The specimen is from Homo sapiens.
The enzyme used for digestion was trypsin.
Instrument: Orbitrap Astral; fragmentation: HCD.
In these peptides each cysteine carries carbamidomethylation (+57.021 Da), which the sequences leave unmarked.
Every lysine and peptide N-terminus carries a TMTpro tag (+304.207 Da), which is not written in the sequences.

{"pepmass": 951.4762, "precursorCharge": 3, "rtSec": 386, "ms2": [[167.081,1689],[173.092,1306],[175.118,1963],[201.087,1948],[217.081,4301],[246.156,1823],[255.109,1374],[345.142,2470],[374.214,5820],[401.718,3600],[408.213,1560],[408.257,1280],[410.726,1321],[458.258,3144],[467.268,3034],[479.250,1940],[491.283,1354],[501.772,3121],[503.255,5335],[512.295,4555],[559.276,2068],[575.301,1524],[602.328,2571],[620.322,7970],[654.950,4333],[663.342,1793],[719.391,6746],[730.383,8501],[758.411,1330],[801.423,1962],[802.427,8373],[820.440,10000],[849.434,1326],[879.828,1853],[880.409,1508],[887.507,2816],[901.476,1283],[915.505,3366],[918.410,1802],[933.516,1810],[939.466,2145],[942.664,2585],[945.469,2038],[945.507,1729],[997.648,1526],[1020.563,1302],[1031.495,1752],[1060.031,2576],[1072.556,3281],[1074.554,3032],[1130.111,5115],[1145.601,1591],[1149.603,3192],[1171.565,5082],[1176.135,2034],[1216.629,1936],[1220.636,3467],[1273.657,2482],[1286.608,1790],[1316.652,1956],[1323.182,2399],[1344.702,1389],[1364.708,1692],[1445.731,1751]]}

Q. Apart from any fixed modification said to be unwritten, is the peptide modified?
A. Reportable modification: yes; citrullination on R19.

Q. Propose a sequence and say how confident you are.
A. ADEVTLSEAGSTAGAAETR(cit)GAVEGAAR
Estimated confidence: probable

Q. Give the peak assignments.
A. 175.118 -> y1, 246.156 -> y2, 374.214 -> y4, 503.255 -> y5, 602.328 -> y6, 730.383 -> y8, 559.276 -> y11++, 1316.652 -> y14, 491.283 -> b2, 620.322 -> b3, 719.391 -> b4, 820.440 -> b5, 933.516 -> b6, 1020.563 -> b7, 1149.603 -> b8, 1220.636 -> b9, 1364.708 -> b11, 1171.565 -> y12-NH3, 802.427 -> b5-H2O, 915.505 -> b6-H2O, 945.469 -> precursor-H2O+++, 173.092 -> int(TA), 201.087 -> int(EA), 217.081 -> int(SE), 345.142 -> int(SEAG)